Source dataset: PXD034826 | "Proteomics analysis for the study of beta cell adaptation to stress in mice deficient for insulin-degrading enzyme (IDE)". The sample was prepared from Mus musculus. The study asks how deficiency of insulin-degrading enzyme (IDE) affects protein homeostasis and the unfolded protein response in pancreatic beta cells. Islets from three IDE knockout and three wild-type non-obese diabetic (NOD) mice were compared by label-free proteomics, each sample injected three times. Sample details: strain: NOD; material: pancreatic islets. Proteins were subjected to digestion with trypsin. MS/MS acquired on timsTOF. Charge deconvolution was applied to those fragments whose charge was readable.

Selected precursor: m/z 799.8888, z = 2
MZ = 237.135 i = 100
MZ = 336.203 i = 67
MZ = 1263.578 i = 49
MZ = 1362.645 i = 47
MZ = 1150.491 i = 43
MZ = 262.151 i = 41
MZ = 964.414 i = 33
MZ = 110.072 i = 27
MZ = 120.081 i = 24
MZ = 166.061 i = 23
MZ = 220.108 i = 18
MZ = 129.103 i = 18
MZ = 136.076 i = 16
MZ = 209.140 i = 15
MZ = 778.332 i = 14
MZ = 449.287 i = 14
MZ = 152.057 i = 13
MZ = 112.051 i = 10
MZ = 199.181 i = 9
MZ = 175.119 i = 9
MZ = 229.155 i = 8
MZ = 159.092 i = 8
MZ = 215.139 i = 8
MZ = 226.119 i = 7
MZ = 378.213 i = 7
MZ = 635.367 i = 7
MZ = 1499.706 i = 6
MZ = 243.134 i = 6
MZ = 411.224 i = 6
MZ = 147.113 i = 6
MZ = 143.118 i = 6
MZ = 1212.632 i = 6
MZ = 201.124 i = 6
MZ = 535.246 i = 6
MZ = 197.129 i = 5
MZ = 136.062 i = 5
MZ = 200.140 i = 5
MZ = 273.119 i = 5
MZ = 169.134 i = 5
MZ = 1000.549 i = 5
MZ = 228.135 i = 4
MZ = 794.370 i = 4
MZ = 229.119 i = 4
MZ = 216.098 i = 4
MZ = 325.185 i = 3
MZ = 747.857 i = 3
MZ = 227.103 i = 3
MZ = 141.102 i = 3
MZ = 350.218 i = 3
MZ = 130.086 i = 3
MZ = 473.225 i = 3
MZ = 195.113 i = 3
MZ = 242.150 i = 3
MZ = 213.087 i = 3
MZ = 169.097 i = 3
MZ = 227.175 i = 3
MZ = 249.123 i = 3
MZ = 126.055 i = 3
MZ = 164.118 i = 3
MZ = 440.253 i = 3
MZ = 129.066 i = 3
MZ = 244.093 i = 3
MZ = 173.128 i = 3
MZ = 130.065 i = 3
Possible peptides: {"VHVLWWNESADSR": "almost certain, 99%"}
Chemical formula: C72H103N21O21; Calculated mass: 1597.7637 Da; Precursor error: -0.4 ppm; Intensity explained: 64%; Bond coverage: 9 of 12; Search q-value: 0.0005; From protein: Protein NipSnap homolog 3B (Nipsnap3b, Q9CQE1); Order taken from the database: N7-E8, S9-D11
Annotated peaks:
MZ = 237.135 i = 100 label = b2
MZ = 336.203 i = 67 label = b3
MZ = 1263.578 i = 49 label = y10
MZ = 1362.645 i = 47 label = y11
MZ = 1150.491 i = 43 label = y9
MZ = 262.151 i = 41 label = y2
MZ = 964.414 i = 33 label = y8
MZ = 110.072 i = 27 label = immonium H
MZ = 120.081 i = 24 label = ?
MZ = 166.061 i = 23 label = ?
MZ = 220.108 i = 18 label = ?
MZ = 129.103 i = 18 label = ?
MZ = 136.076 i = 16 label = ?
MZ = 209.140 i = 15 label = a2
MZ = 778.332 i = 14 label = y7
MZ = 449.287 i = 14 label = b4
MZ = 152.057 i = 13 label = ?
MZ = 112.051 i = 10 label = ?
MZ = 199.181 i = 9 label = ?
MZ = 175.119 i = 9 label = y1
MZ = 229.155 i = 8 label = ?
MZ = 159.092 i = 8 label = immonium W
MZ = 215.139 i = 8 label = ?
MZ = 226.119 i = 7 label = ?
MZ = 378.213 i = 7 label = ?
MZ = 635.367 i = 7 label = b5
MZ = 1499.706 i = 6 label = y12
MZ = 243.134 i = 6 label = ?
MZ = 411.224 i = 6 label = b6++
MZ = 147.113 i = 6 label = ?
MZ = 143.118 i = 6 label = ?
MZ = 1212.632 i = 6 label = ?
MZ = 201.124 i = 6 label = ?
MZ = 535.246 i = 6 label = y5
MZ = 197.129 i = 5 label = ?
MZ = 136.062 i = 5 label = ?
MZ = 200.140 i = 5 label = ?
MZ = 273.119 i = 5 label = ?
MZ = 169.134 i = 5 label = ?
MZ = 1000.549 i = 5 label = ?
MZ = 228.135 i = 4 label = ?
MZ = 794.370 i = 4 label = ?
MZ = 229.119 i = 4 label = ?
MZ = 216.098 i = 4 label = int(NE-CO)
MZ = 325.185 i = 3 label = ?
MZ = 747.857 i = 3 label = ?
MZ = 227.103 i = 3 label = ?
MZ = 141.102 i = 3 label = ?
MZ = 350.218 i = 3 label = int(HVL)
MZ = 130.086 i = 3 label = ?
MZ = 473.225 i = 3 label = ?
MZ = 195.113 i = 3 label = ?
MZ = 242.150 i = 3 label = ?
MZ = 213.087 i = 3 label = ?
MZ = 169.097 i = 3 label = ?
MZ = 227.175 i = 3 label = ?
MZ = 249.123 i = 3 label = ?
MZ = 126.055 i = 3 label = ?
MZ = 164.118 i = 3 label = ?
MZ = 440.253 i = 3 label = ?
MZ = 129.066 i = 3 label = ?
MZ = 244.093 i = 3 label = int(NE)
MZ = 173.128 i = 3 label = ?
MZ = 130.065 i = 3 label = ?